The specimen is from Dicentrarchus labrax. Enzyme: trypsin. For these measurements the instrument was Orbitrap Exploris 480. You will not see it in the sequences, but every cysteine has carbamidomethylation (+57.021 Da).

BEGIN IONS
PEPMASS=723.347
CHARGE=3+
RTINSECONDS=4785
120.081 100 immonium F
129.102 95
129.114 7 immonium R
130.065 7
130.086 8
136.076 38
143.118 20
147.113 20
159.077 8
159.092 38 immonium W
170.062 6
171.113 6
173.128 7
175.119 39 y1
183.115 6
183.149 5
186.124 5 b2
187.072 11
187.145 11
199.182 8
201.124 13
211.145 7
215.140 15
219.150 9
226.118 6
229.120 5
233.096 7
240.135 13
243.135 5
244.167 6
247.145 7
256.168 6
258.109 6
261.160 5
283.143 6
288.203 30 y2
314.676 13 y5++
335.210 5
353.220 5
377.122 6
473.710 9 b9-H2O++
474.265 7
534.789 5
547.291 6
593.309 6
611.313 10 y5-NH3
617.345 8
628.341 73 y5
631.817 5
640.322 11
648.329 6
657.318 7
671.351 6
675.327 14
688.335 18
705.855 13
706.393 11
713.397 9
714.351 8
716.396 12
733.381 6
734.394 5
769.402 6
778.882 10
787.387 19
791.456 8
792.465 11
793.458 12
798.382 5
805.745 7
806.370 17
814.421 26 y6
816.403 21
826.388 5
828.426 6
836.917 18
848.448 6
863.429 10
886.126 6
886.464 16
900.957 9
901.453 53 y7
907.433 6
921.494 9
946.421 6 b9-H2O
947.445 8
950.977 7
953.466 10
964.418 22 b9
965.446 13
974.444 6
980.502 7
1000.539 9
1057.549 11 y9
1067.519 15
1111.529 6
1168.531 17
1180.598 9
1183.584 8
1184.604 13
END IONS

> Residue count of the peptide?
Length: 19 residues.

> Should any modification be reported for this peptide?
No.

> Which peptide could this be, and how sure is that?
{"KGCESLMTGFGVSWPNELR": "high"}

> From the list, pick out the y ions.
y1, y2, y5, y6, y7 and y9.

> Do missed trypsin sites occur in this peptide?
1 skipped, after K1.

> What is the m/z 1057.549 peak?
Ion y9 is the peak at m/z 1057.549: the last 9 residues (GVSWPNELR), charge 1+.

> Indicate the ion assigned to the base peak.
The signal at m/z 120.081 corresponds to immonium F, namely the immonium ion of phenylalanine.